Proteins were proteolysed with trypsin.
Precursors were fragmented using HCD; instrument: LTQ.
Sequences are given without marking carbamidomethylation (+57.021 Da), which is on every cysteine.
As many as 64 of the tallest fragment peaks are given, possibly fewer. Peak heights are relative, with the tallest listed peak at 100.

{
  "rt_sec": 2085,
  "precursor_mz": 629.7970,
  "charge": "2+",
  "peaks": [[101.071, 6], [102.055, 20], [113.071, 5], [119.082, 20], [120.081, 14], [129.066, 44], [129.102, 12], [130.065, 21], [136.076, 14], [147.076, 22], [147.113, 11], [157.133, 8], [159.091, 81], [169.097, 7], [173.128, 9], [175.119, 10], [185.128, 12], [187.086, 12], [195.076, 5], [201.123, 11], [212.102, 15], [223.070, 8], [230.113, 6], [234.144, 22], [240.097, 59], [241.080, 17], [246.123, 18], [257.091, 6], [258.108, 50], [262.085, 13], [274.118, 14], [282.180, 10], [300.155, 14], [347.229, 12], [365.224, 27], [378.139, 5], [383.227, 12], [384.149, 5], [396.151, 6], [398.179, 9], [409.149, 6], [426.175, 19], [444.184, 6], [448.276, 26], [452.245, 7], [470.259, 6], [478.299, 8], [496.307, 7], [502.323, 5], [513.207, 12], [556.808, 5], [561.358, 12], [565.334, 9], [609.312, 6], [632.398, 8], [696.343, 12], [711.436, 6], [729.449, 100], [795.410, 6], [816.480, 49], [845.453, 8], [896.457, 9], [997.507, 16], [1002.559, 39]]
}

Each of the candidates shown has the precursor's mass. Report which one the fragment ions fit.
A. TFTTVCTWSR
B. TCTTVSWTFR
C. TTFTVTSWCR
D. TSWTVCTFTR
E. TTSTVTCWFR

Candidate B. The b and y ion matches total 1 for A, 7 for B, 1 for C, 1 for D and 1 for E.

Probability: 99%
Labelled peaks: {"175.12": "y1", "609.31": "y4", "696.34": "y5", "795.41": "y6", "896.46": "y7", "997.51": "y8", "262.09": "b2", "120.08": "imm. F", "159.09": "imm. W"}
Likely co-fragmented peptide: EQWSPALTISK, charge 2, m/z 630.34; its peaks: y1 147.11, y2 234.14, b2 258.11, y3 347.23, b3 444.18, y4 448.28, y5 561.36, y6 632.40, y7 729.45, y8 816.48, y9 1002.56